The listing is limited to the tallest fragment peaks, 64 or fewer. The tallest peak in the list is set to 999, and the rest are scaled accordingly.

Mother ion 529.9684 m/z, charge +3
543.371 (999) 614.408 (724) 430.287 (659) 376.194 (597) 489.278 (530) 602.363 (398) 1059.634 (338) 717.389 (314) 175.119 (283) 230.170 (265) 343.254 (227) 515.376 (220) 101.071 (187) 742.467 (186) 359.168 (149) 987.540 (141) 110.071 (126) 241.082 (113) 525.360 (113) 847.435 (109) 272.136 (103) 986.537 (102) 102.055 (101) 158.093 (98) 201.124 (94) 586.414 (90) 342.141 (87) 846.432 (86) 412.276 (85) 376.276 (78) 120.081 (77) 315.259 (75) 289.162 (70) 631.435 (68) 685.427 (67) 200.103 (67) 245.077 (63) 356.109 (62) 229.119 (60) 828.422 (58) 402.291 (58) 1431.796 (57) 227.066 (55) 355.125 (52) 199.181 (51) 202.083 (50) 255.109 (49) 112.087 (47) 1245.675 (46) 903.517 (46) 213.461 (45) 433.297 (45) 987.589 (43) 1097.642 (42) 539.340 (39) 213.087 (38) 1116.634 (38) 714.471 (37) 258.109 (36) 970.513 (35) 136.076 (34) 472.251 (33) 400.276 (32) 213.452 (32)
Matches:
- (tmt)-LSLAQEDLISNR - 99%
Elemental formula: C65[13C]4H119N18[15N]O23
Calculated mass: 1586.8831 Da
Precursor mass error: +0.2 ppm
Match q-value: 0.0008
From protein: Early endosome antigen 1 (EEA1, Q15075)
Observed mass: 1586.883 Da
Stretches of unproven order: none
Peak assignments: Q immonium 101.071, E immonium 102.055, R-17 immonium 112.087, y1-17 158.093, y1 175.119, internal AQ 200.103, internal SL 201.124, internal SN 202.083, internal ED-18 227.066, internal DL 229.119, tag ion 230.170, internal ED 245.077, internal QE 258.109, y2-17 272.136, y2 289.162, a1 315.259, b1 343.254, y3-17 359.168, y3 376.194, a2 402.291, b2-18 412.276, b2 430.287, y4-17 472.251, y4 489.278, a3 515.376, b3-18 525.360, b3 543.371, a4 586.414, y5 602.363, b4 614.408, a5 714.471, y6 717.389, b5 742.467, y7-18 828.422, y7 846.432, b7 986.537

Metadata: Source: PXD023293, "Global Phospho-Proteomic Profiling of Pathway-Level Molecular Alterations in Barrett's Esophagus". The material is from Homo sapiens. Conditions of this sample: material: esophageal biopsy; multiplexed: Barrett's esophagus, paired adjacent normal and non-Barrett's control biopsies. The peptides come from proteins digested with trypsin. Acquisition instrument: Q Exactive HF-X. The peak lists were processed by MaxQuant, which moves fragments of known charge to their 1+ m/z.